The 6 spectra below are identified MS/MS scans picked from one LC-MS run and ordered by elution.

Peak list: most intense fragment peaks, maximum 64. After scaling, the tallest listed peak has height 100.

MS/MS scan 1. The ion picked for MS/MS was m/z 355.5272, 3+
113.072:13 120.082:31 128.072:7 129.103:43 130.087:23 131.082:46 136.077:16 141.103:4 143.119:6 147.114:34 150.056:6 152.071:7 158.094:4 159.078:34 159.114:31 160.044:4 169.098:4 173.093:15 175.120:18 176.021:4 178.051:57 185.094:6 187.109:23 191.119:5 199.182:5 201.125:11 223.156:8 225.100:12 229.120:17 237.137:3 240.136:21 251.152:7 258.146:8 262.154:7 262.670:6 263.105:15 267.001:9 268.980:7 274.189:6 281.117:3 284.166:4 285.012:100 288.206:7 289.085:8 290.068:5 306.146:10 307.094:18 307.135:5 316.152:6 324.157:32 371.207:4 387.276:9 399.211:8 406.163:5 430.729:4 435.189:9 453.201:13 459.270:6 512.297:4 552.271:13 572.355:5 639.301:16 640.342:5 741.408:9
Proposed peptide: VSHTQIHSR (prob. 90%)
Molecular formula: C44H73N17O14
Assigned peaks:
- 159.11: a2
- 187.11: b2
- 175.12: y1
- 741.41: y6
- 399.21: y3
- 262.15: y2
- 430.73: y7-H2O++
- 169.10: b2-H2O
- 512.30: y4
- 158.09: y1-NH3
- 371.21: y6++

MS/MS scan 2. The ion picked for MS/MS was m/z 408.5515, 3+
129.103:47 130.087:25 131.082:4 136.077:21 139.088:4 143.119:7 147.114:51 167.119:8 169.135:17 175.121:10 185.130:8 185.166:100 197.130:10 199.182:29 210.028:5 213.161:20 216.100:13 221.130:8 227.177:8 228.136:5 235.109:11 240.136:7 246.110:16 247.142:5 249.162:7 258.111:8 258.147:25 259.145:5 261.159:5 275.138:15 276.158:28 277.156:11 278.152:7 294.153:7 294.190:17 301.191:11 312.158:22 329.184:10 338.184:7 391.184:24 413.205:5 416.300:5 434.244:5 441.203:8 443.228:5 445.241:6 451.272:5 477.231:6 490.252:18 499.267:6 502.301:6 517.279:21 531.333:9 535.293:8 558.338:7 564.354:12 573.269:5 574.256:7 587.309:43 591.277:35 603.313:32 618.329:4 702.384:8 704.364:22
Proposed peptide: KTFGTTPVDEK picked at isotope +1 (prob. 99%)
Molecular formula: C54H87N13O19
Assigned peaks:
- 147.11: y1
- 129.10: y1-H2O
- 587.31: y5
- 276.16: y2
- 130.09: y1-NH3
- 258.15: y2-H2O
- 391.18: y3
- 312.16: int. PVD
- 517.28: b5-H2O
- 490.25: y4
- 441.20: int. PVDE
- 535.29: b5
- 294.15: y5++
- 434.24: b4
- 259.15: b5-H2O++
- 413.21: int. TPVD
- 618.33: b6-H2O

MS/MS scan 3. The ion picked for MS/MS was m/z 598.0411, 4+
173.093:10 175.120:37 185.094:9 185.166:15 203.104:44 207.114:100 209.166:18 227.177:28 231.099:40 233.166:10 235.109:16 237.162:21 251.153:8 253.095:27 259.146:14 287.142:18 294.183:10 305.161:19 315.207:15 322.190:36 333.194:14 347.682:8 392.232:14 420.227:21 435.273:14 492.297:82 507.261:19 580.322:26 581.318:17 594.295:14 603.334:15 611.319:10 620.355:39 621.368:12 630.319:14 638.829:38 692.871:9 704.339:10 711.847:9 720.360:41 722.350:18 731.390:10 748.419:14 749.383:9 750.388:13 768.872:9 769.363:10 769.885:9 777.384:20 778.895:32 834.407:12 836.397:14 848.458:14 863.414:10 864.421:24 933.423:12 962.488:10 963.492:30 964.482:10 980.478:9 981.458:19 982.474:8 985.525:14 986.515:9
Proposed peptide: (+27.99)-IIHDSQNNYDREQQQGLFR (prob. 85%)
Molecular formula: C101H153N33O35
Assigned peaks:
- 492.30: y4
- 720.36: y11++
- 620.36: y5
- 638.83: y10++
- 175.12: y1
- 322.19: y2
- 227.18: a2
- 253.10: int. HD
- 237.16: b2-H2O
- 777.38: y12++
- 507.26: b4
- 305.16: y2-NH3
- 722.35: b6
- 581.32: y9++
- 603.33: y5-NH3
- 748.42: y6
- 630.32: y10-NH3++
- 594.30: b5
- 392.23: b3
- 836.40: b7
- 435.27: y3
- 933.42: b8-NH3
- 834.41: y13++
- 704.34: b6-H2O
- 731.39: y6-NH3
- 711.85: y11-NH3++
- 768.87: y12-NH3++
- 251.15: int. IH

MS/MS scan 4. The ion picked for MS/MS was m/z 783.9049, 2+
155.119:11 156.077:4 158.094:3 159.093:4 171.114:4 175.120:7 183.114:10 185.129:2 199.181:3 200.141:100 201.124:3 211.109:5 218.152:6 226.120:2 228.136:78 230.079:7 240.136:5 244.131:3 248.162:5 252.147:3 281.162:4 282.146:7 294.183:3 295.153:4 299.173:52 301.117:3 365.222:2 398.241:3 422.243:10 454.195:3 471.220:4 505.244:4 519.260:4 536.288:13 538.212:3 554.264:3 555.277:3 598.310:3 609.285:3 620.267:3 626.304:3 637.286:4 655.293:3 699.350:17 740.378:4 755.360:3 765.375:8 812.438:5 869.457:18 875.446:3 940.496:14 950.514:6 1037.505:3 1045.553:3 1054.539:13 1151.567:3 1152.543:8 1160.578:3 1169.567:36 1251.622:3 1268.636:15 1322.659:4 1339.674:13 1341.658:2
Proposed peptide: NIAVN(+0.98)NAGLYNGFAK (prob. 98%)
Molecular formula: C70H107N19O22
Assigned peaks:
- 200.14: a2
- 228.14: b2
- 299.17: b3
- 1169.57: y11
- 869.46: y8
- 699.35: y6
- 1268.64: y12
- 940.50: y9
- 1054.54: y10
- 1339.67: y13
- 536.29: y5
- 422.24: y4
- 1152.54: y11-NH3
- 282.15: b3-NH3
- 230.08: int. N(+0.98)N
- 218.15: y2
- 211.11: b2-NH3
- 812.44: y7
- 171.11: int. AV
- 519.26: y5-NH3
- 1322.66: y13-NH3
- 281.16: b3-H2O
- 626.30: y12-NH3++
- 301.12: int. N(+0.98)NA
- 201.12: y2-NH3
- 398.24: b4
- 1037.51: y10-NH3
- 185.13: int. IA
- 365.22: y3

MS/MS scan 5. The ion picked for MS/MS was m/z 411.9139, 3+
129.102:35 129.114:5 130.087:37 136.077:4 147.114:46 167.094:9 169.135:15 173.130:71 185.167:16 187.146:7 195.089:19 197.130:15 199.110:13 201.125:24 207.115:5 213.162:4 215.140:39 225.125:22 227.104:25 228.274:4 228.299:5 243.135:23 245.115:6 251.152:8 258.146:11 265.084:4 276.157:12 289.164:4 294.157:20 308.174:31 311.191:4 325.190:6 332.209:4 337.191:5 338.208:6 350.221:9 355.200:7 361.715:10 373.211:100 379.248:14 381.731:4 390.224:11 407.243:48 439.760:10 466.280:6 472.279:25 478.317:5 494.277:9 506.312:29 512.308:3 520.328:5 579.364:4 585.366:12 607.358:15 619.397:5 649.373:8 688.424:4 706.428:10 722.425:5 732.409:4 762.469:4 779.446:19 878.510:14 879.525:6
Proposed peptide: (+42.01)-LSIVGHLVPEK (prob. 85%)
Molecular formula: C57H96N14O16
Assigned peaks:
- 373.21: y3
- 173.13: int. SI-CO
- 407.24: int. IVGH
- 147.11: y1
- 215.14: a2
- 130.09: y1-NH3
- 129.10: y1-H2O
- 308.17: int. GHL
- 472.28: y4
- 227.10: int. PE
- 201.13: int. SI
- 243.14: b2
- 225.13: b2-H2O
- 294.16: int. VGH
- 195.09: int. GH
- 779.45: y7
- 185.17: int. IV-CO
- 197.13: int. VP
- 169.14: int. VP-CO
- 878.51: y8
- 199.11: int. PE-CO
- 276.16: y2
- 585.37: y5
- 258.15: y2-H2O
- 390.22: y7++
- 361.72: y6++
- 439.76: y8++
- 167.09: int. GH-CO
- 350.22: int. HLV
- 251.15: int. HL
- 649.37: b6
- 355.20: y3-H2O
- 338.21: b3-H2O
- 325.19: b6++
- 722.43: y6
- 381.73: b7++
- 213.16: int. IV
- 512.31: b5

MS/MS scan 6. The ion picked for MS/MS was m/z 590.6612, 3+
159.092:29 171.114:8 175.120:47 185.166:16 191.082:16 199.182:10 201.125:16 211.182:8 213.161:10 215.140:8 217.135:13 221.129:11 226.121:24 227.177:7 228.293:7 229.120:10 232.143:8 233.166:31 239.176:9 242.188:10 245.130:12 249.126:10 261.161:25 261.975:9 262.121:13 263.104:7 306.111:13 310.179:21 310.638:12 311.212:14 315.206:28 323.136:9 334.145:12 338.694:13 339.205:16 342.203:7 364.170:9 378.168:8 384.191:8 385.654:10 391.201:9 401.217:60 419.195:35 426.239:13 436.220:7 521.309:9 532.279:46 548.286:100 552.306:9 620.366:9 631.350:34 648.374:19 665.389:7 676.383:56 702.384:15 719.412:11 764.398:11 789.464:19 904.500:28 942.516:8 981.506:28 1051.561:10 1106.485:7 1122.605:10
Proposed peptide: KGDLLVAFDIKFPER and a sodium ion in place of a proton (+21.982 Da), position not fixed by the fragments (prob. 90%)
Assigned peaks:
- 548.29: y4
- 401.22: y3
- 676.38: y5
- 175.12: y1
- 532.28: b5-NH3
- 419.20: b4-NH3
- 631.35: b6-NH3
- 981.51: b9
- 904.50: y7
- 648.37: b6
- 789.46: y6
- 185.17: int. LV-CO
- 201.13: int. DI-CO
- 702.38: b7-NH3
- 338.69: y5++
- 306.11: b3-NH3
- 217.14: int. FP-CO
- 245.13: int. FP
- 334.15: int. AFD
- 719.41: b7
- 213.16: int. LV
- 229.12: int. DI
- 242.19: int. IK
- 1122.61: y9
- 199.18: int. LL-CO
- 1051.56: y8
- 323.14: b3
- 171.11: int. VA
- 384.19: y3-NH3
- 227.18: int. LL
- 263.10: int. FD
- 436.22: b4

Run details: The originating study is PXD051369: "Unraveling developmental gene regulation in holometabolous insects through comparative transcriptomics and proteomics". The sample derives from Bombyx mori. Recorded for this sample: material: whole animal; time: egg, freshly laid (white); stage: egg. Proteolytic enzyme: trypsin. Instrument: Orbitrap Exploris 480, HCD.